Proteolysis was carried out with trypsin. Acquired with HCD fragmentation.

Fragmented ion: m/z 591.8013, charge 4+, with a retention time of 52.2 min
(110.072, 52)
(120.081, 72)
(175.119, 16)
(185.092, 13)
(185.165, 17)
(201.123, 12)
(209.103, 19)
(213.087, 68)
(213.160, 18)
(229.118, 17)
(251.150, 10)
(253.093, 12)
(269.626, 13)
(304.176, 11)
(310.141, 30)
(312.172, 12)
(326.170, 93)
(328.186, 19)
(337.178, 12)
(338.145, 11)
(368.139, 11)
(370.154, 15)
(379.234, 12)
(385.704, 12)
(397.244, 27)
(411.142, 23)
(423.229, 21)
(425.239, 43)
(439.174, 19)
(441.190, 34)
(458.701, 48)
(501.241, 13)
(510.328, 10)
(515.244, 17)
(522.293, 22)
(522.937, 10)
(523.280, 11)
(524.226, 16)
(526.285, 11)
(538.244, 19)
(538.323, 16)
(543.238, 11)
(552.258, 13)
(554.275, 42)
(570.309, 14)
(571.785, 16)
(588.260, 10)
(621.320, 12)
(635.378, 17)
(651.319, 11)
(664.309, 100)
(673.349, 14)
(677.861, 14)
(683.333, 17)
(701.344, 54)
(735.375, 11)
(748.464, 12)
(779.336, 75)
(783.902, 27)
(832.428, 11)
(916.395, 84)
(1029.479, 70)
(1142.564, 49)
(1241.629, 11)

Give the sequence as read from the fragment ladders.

At charge 4+, a precursor m/z of 591.8013 gives a neutral mass of 2363.176 Da.

y series, read from the C-terminus, starting from water plus a proton (19.018):
y1 175.119: +156.101 = R
y3 501.241: +326.122 = a mass that would fit Y + Y
y4 664.309: +163.068 = Y
y5 779.336: +115.027 = D
y6 916.395: +137.059 = H
y7 1029.479: +113.084 = L/I
y8 1142.564: +113.085 = L/I
y9 1241.629: +99.065 = V
What is left from the last y ion to MH+: 1122.55 = a stretch of undetermined residues

Reading from the N-terminal end, the b series starts at a proton (1.007):
b? 370.154: +369.147 = a stretch of undetermined residues
b? 441.190: +71.036 = A
b? 554.275: +113.085 = L/I
b? 701.344: +147.069 = F

Across the two ladders, b 701.344 to the complement of y 1241.629: 422.22 = a stretch of undetermined residues

These singly charged ions give only part of the sequence: (369.147 Da)ALF(422.22 Da)VLLHDY(326.122 Da)R. L is written for L/I.

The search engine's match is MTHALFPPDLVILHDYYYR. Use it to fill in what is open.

The gap of 369.147 is MTH, calculated 369.147.
The gap of 422.22 is PPDL, calculated 422.217.
The gap of 326.122 is YY, calculated 326.127.
The peptide's calculated mass is 2363.177 Da.

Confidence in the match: firm, 99%
Annotation:
110.072,immonium H
120.081,immonium F
175.119,y1
185.092,internal PD-CO
185.165,internal LV-CO
201.123,internal DL-CO
209.103,internal HA
213.087,internal PD
213.160,internal LV
229.118,internal DL
251.150,internal LH
253.093,internal HD
310.141,internal PPD
326.170,internal PDL
328.186,internal DLV
370.154,b3
425.239,internal PDLV
441.190,b4
458.701,y6++
501.241,y3
515.244,y7++
522.293,internal PPDLV
522.937,y12+++
538.323,internal PDLVI
554.275,b5
571.785,y8++
621.320,y9++
635.378,internal PPDLVI
664.309,y4
673.349,a6
677.861,y10++
683.333,b6-H2O
701.344,b6
735.375,y11++
779.336,y5
783.902,y12++
832.428,y13++
916.395,y6
1029.479,y7
1142.564,y8
1241.629,y9